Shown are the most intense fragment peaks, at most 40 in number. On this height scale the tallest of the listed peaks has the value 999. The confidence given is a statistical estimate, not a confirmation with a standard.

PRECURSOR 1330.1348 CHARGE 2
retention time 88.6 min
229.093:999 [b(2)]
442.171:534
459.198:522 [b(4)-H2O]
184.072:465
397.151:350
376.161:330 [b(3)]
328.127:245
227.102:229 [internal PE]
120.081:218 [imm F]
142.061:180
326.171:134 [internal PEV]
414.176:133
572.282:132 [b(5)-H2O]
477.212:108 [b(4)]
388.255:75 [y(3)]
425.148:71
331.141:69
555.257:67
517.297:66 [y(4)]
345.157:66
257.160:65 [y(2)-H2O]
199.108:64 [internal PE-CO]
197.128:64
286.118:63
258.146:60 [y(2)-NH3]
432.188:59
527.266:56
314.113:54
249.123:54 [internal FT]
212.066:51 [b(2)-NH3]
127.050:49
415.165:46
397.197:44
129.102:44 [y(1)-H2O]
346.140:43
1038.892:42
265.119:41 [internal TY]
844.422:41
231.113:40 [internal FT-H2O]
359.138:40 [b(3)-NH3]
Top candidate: [Carbamidomethyl]-GNFTLPEVAEC[Carbamidomethyl]FDEITYVELQK (prob. 35%) or another sequence or form (prob. 65%)

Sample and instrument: Sampled organism(s): Homo sapiens. The sample: strain: HEK293T; material: cells; genotype: control shRNA; treatment: RAD52-FLAG bait; extract: anti-FLAG immunoprecipitation. The peptides result from digestion with trypsin. Recorded with HCD fragmentation (instrument: Q Exactive).